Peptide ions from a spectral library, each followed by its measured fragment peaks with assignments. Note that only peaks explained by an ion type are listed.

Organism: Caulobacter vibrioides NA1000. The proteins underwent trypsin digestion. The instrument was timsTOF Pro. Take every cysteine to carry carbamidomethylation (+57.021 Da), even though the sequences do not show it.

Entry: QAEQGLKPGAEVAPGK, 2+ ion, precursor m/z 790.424
299.17: 16 internal-QGL
301.19: 213 y3+
372.22: 65 y4+
457.20: 13 b4+
497.20: 23 b5-NH3+
609.30: 28 b6-H2O+
610.29: 59 b6-NH3+
626.35: 30 y13++
627.31: 30 b6+
653.36: 16 y7-H2O+
717.38: 17 b15++
755.40: 20 b7+
781.42: 81 p-H2O++
825.45: 94 y9+
953.54: 25 y10+
1123.63: 16 y12+
1380.75: 15 y14+
1579.84: 1000 p+
Conf.: 99%

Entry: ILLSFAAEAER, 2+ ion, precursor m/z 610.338
227.17: 98 b2+
287.13: 83 y2-NH3+
296.20: 51 internal-LLS-H2O
314.21: 61 internal-LLS
340.26: 54 b3+
375.20: 149 y3+
419.23: 49 internal-LSFA
488.74: 52 y9-NH3++
504.24: 153 y4+
575.28: 273 y5+
601.33: 79 p-H2O++
646.32: 1000 y6+
793.39: 164 y7+
863.40: 114 y8-NH3+
880.41: 792 y8+
993.49: 886 y9+
1106.57: 90 y10+
Conf.: 99%